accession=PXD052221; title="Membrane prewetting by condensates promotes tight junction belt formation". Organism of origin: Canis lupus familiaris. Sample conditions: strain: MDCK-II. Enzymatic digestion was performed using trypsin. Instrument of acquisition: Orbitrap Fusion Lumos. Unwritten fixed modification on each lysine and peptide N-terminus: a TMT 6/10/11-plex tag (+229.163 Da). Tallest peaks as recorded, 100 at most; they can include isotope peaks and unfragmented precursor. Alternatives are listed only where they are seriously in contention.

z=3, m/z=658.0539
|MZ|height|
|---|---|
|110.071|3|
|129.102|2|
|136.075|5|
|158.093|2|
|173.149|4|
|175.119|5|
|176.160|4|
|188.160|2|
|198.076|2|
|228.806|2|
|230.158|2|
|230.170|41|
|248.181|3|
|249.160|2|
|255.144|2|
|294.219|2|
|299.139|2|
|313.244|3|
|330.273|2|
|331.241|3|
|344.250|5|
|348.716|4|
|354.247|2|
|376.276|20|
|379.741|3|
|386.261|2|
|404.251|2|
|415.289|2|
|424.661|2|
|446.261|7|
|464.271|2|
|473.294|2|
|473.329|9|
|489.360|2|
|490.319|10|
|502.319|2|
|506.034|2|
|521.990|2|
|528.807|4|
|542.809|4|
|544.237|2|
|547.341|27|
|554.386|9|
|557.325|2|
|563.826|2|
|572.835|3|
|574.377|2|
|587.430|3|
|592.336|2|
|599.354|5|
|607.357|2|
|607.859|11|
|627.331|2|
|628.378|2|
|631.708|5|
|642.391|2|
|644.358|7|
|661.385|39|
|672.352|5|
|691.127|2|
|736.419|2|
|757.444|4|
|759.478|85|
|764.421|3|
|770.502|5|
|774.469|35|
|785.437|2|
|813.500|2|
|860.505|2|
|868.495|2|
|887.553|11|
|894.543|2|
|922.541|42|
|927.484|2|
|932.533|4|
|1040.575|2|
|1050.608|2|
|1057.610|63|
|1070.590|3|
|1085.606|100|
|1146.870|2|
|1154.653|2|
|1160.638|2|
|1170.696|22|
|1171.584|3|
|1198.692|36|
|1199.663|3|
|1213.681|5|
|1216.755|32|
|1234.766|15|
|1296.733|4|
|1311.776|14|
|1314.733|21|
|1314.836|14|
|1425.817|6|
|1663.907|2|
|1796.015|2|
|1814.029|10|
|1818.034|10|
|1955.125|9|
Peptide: KGDYYILNGNK - confident
PTMs: only the fixed ones | Formula: C82[13C]12H149N18[15N]3O24 | Calculated mass: 1971.1398 Da | From protein: Isovaleryl-CoA dehydrogenase, mitochondrial (IVD, A0A8P0SE91) | Protein positions: 330-340 | Species: Canis lupus | Measured neutral mass: 1971.140 Da | Order not fixed by the main ion series: G2-D3
Fragment ions:
- y1, 376.28
- y2, 490.32
- y3, 547.34
- y4, 661.39
- y5, 774.47
- y6, 887.55
- y7, 1050.61
- y8, 1213.68
- b1, 587.43
- b1^2, 294.22
- b3, 759.48
- b4, 922.54
- b5, 1085.61
- b6, 1198.69
- b7, 1311.78
- b8, 1425.82
- y2-NH3, 473.29
- y4-NH3, 644.36
- y5-NH3, 757.44
- a4, 894.54
- a5, 1057.61
- a6, 1170.70
- immonium Y, 136.08
- intact tag, 230.17